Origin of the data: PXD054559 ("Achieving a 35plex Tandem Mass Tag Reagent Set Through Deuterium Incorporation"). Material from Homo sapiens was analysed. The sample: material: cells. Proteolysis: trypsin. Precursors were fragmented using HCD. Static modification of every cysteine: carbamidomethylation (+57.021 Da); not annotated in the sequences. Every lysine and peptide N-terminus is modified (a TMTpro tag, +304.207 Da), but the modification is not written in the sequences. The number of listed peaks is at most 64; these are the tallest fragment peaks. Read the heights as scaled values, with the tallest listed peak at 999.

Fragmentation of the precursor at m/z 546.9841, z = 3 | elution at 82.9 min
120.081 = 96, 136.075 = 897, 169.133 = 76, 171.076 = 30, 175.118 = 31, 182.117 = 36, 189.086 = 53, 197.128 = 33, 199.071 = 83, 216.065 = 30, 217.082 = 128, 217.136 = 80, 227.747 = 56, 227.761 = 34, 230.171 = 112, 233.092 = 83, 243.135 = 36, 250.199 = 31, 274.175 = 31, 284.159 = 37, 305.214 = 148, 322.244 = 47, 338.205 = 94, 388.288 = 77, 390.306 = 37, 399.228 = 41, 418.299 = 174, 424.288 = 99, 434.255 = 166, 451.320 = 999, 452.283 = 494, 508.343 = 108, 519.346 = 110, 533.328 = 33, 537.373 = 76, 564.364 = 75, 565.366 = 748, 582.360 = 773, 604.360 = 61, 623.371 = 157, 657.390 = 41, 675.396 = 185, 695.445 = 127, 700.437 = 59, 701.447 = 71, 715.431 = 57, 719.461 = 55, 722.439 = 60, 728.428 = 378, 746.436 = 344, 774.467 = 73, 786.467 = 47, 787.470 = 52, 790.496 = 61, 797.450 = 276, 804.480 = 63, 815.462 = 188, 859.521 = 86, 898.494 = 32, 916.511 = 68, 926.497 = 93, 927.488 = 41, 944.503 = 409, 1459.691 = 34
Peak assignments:
451.320  y1
582.360  y2
695.445  y3
452.283  b1
565.366  b2
728.428  b3
815.462  b4
944.503  b5
797.450  b4-H2O
926.497  b5-H2O
424.288  a1
537.373  a2
700.437  a3
787.470  a4
916.511  a5
189.086  internal-SE-CO
199.071  internal-SE-H2O
217.082  internal-SE
243.135  internal-EL
120.081  imm. F
136.075  imm. Y
305.214  tag ion
What it could be:
1. FLYSELMK (99%)
Modified residues: only the fixed ones
Molecular formula: C65[13C]14H125N11[15N]4O19S
Calculated mass: 1637.9348 Da
Precursor error: -2.6 ppm
Intensity explained: 67%
Backbone bonds with an ion: 7 of 7
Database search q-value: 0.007
Protein: Double-stranded RNA-specific adenosine deaminase (ADAR, P55265)
Location: 922-929
Protein's organism: Homo sapiens
Observed mass: 1637.930 Da